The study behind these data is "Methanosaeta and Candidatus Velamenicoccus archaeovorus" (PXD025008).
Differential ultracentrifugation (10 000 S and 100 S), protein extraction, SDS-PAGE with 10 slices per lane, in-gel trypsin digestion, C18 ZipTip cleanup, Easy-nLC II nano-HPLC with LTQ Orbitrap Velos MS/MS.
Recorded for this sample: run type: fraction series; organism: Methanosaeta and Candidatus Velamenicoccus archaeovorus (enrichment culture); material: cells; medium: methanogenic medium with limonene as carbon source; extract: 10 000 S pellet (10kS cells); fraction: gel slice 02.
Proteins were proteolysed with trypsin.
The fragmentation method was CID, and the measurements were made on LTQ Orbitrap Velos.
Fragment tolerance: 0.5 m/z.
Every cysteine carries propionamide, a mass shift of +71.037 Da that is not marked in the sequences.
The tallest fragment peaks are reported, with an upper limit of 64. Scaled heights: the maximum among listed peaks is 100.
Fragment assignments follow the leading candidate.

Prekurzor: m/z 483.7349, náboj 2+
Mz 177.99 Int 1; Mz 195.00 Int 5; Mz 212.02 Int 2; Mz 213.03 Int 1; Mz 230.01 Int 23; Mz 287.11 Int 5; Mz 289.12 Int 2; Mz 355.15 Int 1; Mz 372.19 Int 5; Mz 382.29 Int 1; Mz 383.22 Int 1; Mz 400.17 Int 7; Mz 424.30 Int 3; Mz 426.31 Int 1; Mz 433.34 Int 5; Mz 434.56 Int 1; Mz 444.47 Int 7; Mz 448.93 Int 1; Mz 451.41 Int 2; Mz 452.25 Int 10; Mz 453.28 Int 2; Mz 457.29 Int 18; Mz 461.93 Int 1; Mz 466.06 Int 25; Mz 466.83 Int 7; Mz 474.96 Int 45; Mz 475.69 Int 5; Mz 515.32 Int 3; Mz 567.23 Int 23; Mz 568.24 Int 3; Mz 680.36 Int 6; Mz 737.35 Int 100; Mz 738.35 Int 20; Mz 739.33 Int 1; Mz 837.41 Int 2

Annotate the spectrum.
{"212.02": "b2-H2O", "230.01": "b2", "287.11": "b3", "289.12": "y2", "372.19": "a4", "400.17": "b4", "424.30": "y7-H2O^2", "433.34": "y7^2", "452.25": "y3", "453.28": "y3+i", "474.96": "precursor-H2O^2", "515.32": "b5", "567.23": "y4", "568.24": "y4+i", "680.36": "y5", "737.35": "y6", "738.35": "y6+i"}

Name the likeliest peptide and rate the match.
#1 TQGIDYNR | confident, 99%

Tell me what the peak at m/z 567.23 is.
The peak at m/z 567.23 is y4: the last 4 residues (DYNR), charge 1+.

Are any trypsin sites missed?
No site was missed.